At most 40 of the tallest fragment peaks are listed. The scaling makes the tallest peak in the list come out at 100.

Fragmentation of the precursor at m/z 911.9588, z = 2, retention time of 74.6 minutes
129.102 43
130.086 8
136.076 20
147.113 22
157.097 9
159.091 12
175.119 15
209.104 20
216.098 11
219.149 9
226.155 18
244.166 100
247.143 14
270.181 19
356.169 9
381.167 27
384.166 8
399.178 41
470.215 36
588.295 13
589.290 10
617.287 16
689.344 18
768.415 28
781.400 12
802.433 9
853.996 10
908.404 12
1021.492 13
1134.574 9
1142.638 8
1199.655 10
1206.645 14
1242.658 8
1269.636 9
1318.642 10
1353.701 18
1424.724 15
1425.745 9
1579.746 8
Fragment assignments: 147.113 [y1]; 244.166 [y2]; 588.295 [y6]; 689.344 [y7]; 802.433 [y8]; 1206.645 [y11]; 1353.701 [y12]; 1424.724 [y13]; 781.400 [y14++]; 399.178 [b3]; 470.215 [b4]; 617.287 [b5]; 908.404 [b7]; 1021.492 [b8]; 1134.574 [b9]; 1579.746 [b14]; 129.102 [y1-H2O]; 130.086 [y1-NH3]; 226.155 [y2-H2O]; 381.167 [b3-H2O]; 589.290 [a5]; 209.104 [internal HA]; 356.169 [internal FHA]; 136.076 [immonium Y]
Assignment: NFHAFYQLITGATDPK
Estimated confidence: 0.99
Chemical formula: C85H123N21O24 | Theoretical neutral mass: 1821.9050 Da | Precursor mass error: -1.1 ppm | Share of listed intensity explained: 73% | Backbone bonds with an ion: 10 of 15 | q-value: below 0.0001 | Order not fixed by the main ion series: N1-F2, Y6-Q7, G11-D14

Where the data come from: Organism(s): Dreissena polymorpha. Proteolysis was carried out with trypsin. Instrument of acquisition: Q Exactive.